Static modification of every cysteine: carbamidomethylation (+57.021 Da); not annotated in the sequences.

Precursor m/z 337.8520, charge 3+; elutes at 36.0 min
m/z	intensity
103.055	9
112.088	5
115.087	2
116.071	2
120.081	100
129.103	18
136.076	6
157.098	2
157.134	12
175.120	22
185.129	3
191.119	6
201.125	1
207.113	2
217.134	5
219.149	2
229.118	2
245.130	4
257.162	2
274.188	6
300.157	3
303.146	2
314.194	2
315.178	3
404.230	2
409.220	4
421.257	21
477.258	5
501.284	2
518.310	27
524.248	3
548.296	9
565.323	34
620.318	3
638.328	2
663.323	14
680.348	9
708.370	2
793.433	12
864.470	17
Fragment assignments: y(1) +R (175.120), y(4) +AYR (565.323), y(5) +D (680.348), y(6) +L (793.433), y(7) +A (864.470), y(2)-NH3 (314.194), y(3)-NH3 (477.258), y(4)-NH3 (548.296), a(2) (191.119), AL-CO internal (157.134), AL internal (185.129), LD-CO internal (201.125), LD internal (229.118), ALD internal (300.157), R-NH3 immonium (112.088), F immonium (120.081), Y immonium (136.076)
Possible sequences:
1. FALDAYRR (99%)
Mass error: +4.3 ppm; Cleavages seen: 5 of 7; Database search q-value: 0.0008; Residues the ladder does not order: A5-R7

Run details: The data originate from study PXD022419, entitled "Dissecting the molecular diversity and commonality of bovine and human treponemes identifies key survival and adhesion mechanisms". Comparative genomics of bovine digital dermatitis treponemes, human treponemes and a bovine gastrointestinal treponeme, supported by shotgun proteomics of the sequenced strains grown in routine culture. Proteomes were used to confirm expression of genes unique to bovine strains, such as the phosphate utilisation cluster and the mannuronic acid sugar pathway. Experimental condition: organism: Treponema sp. T19; material: cell pellet. Proteins were digested with trypsin. Which instrument? Q Exactive.